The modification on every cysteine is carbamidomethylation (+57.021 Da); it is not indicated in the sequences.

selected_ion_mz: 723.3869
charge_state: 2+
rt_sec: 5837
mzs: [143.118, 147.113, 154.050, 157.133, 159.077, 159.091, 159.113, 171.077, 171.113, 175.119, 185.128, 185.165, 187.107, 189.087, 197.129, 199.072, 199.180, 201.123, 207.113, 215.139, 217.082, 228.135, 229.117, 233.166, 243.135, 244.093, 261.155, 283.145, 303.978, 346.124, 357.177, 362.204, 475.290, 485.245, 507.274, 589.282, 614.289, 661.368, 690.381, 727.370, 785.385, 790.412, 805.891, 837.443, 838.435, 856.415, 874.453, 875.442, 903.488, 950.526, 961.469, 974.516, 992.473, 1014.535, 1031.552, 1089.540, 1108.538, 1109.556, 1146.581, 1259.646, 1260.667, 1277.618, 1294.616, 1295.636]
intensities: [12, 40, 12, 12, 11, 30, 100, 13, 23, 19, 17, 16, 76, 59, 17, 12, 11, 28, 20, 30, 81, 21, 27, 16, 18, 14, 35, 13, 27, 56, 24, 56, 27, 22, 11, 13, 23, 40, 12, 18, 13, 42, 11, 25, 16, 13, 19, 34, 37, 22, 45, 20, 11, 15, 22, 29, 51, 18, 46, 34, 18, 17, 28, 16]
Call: SVLDQLEWITNK - 0.99
Modified residues: none
Calculated monoisotopic mass: 1444.7562 Da
Mass error: +2.1 ppm
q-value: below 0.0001
Peak labels:
147.11 → y1
261.16 → y2
362.20 → y3
475.29 → y4
661.37 → y5
790.41 → y6
903.49 → y7
1031.55 → y8
1146.58 → y9
1259.65 → y10
187.11 → b2
1014.54 → y8-NH3
507.27 → y8-H2O++
159.11 → a2
357.18 → int LDQ
159.09 → Imm-W
Apparently also in the isolation window: SEEITTGSAWFSFLESHNK, 3+, precursor 724.01. Ions: b2 217.08, b3 346.12, y4 485.25, y5 614.29, y6 727.37, y8 961.47, y9 1108.54, y10 1294.62

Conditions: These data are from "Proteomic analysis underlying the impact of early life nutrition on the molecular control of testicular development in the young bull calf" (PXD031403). Species of origin: Bos taurus. Experimental condition: material: testes parenchyma. The proteins underwent trypsin digestion. Note that the data were acquired on Q Exactive with HCD fragmentation.